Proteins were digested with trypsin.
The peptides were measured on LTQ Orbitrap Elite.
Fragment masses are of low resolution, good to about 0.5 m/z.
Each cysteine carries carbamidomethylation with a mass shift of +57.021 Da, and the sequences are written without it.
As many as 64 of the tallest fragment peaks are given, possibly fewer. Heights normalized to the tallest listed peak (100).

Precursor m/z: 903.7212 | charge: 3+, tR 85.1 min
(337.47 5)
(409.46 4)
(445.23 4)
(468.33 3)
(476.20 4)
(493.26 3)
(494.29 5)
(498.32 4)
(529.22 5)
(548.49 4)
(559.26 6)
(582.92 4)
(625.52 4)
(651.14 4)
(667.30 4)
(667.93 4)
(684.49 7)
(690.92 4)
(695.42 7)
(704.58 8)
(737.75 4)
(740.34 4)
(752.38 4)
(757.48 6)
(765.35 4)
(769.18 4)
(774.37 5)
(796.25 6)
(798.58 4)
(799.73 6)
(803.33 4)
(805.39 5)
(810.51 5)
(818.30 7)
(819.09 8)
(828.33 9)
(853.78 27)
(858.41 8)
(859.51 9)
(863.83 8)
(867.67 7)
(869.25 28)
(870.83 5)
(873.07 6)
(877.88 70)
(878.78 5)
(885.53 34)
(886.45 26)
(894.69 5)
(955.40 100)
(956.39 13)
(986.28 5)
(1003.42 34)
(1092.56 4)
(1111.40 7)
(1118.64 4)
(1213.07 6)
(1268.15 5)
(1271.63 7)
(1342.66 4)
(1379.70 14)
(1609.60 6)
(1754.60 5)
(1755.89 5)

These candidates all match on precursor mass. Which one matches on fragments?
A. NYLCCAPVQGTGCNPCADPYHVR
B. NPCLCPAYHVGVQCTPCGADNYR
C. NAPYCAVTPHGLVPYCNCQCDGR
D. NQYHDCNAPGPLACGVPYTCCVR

D, that is, NQYHDCNAPGPLACGVPYTCCVR. Matching the b and y ions to the spectrum gives 1 for A, 7 for B, 5 for C and 18 for D.

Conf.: confident, 99%
Fragment annotation: 684.49 [b12^2+], 695.42 [y5], 805.39 [y14^2+], 818.30 [b6], 828.33 [b15^2+], 853.78 [y15^2+], 858.41 [y6], 869.25 [b16-H2O^2+ or b16-NH3^2+], 877.88 [b16^2+], 955.40 [y7], 956.39 [y7 M+1], 986.28 [b8-NH3], 1003.42 [b8], 1111.40 [y9], 1268.15 [b22^2+], 1271.63 [y10], 1342.66 [y11], 1754.60 [b16]